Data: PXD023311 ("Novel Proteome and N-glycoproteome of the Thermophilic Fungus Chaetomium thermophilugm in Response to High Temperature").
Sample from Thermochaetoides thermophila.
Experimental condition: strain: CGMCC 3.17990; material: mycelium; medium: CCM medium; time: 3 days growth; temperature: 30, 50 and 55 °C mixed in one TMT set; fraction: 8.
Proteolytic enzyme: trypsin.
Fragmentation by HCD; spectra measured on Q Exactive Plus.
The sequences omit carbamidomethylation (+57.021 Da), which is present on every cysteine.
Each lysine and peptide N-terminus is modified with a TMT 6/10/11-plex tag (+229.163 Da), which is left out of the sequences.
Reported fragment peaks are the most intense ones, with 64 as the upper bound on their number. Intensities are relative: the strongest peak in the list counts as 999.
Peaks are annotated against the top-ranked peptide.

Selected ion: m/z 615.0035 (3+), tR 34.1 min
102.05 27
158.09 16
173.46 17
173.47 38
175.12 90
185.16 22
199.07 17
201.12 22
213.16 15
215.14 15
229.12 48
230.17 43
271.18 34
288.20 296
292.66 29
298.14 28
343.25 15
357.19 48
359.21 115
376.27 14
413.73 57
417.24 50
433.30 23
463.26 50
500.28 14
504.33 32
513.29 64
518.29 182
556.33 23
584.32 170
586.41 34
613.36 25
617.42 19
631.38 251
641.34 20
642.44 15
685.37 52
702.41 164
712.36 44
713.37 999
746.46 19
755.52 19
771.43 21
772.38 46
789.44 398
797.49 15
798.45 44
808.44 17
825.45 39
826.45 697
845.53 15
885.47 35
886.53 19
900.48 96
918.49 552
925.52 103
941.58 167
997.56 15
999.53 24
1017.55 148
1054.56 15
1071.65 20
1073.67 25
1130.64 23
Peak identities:
| m/z | ion |
|---|---|
| 175.12 | y1 |
| 288.20 | y2 |
| 417.24 | y3 |
| 518.29 | y4 |
| 631.38 | y5 |
| 702.41 | y6 |
| 789.44 | y7 |
| 918.49 | y8 |
| 1017.55 | y9 |
| 1130.64 | y10 |
| 359.21 | b1 |
| 513.29 | b3 |
| 584.32 | b4 |
| 713.37 | b5 |
| 826.45 | b6 |
| 925.52 | b7 |
| 1054.56 | b8 |
| 158.09 | y1-NH3 |
| 271.18 | y2-NH3 |
| 500.28 | y4-H2O |
| 613.36 | y5-H2O |
| 771.43 | y7-H2O |
| 900.48 | y8-H2O |
| 685.37 | y13-H2O 2+ |
| 808.44 | b6-H2O |
| 556.33 | a4 |
| 798.45 | a6 |
| 185.16 | int(LV-CO) |
| 201.12 | int(VE-CO) |
| 213.16 | int(LV) |
| 215.14 | int(LT) |
| 229.12 | int(VE) |
| 102.05 | imm. E |
| 230.17 | cleaved tag |
Top hit: EPGAELVESALTELR (0.99)
Molecular formula: C77[13C]4H136N19[15N]O28; Matched intensity: 84%; From protein: Ubiquitin-protein ligase-like protein (CTHT_0054870, G0SBU9); Position in protein: 58-72; Organism: Chaetomium thermophilum; Precursor neutral mass: 1841.989 Da